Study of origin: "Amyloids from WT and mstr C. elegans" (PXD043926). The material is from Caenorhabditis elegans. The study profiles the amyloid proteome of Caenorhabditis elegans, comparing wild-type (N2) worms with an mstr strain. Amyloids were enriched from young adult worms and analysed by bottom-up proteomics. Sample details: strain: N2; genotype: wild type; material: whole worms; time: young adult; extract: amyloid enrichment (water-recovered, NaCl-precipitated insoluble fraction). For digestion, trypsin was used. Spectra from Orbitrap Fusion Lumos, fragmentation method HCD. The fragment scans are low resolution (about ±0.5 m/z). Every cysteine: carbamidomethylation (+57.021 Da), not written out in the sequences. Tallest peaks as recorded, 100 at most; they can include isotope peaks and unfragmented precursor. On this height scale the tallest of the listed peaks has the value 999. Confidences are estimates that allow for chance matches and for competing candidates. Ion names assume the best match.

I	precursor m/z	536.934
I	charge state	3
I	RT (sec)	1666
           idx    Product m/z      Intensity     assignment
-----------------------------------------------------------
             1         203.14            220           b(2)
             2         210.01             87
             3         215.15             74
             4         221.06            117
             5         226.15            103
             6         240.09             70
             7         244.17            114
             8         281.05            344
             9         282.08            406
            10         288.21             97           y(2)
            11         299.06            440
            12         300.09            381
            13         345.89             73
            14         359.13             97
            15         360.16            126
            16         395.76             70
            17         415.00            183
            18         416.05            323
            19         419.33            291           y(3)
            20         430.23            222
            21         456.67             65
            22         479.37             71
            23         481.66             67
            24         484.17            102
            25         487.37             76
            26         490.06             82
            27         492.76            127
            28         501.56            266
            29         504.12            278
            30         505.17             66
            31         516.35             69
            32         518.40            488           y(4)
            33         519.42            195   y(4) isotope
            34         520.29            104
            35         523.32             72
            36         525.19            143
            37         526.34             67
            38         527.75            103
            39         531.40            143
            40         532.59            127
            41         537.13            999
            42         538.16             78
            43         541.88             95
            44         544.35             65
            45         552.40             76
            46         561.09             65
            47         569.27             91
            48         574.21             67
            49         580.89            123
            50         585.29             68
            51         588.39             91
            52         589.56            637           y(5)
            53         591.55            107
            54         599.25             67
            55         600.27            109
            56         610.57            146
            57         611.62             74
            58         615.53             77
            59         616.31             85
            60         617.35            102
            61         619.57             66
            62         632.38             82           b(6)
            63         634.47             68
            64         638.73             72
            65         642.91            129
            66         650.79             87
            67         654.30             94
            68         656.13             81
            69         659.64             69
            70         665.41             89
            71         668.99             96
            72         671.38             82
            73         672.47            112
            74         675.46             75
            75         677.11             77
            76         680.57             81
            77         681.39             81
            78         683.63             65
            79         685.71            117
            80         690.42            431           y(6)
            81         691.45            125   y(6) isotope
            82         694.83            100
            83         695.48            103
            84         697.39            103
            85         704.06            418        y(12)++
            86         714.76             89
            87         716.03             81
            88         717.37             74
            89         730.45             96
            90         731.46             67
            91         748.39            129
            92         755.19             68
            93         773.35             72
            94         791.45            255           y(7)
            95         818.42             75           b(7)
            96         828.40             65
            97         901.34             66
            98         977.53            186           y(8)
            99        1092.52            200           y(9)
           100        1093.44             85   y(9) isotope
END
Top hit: AMADKDWTTAVMLR
Probability: 0.99
Modified residues: none
Elemental formula: C69H113N19O21S2
Share of listed intensity explained: 27%
Backbone bonds with an ion: 9 of 13
Protein match: ATP-dependent 6-phosphofructokinase 1 (pfk-1.1, Q9TZL8)
Position in protein: 391-404
Neutral mass: 1607.780 Da
Residues whose order the peaks leave open: A1-M2, A3-K5, L13-R14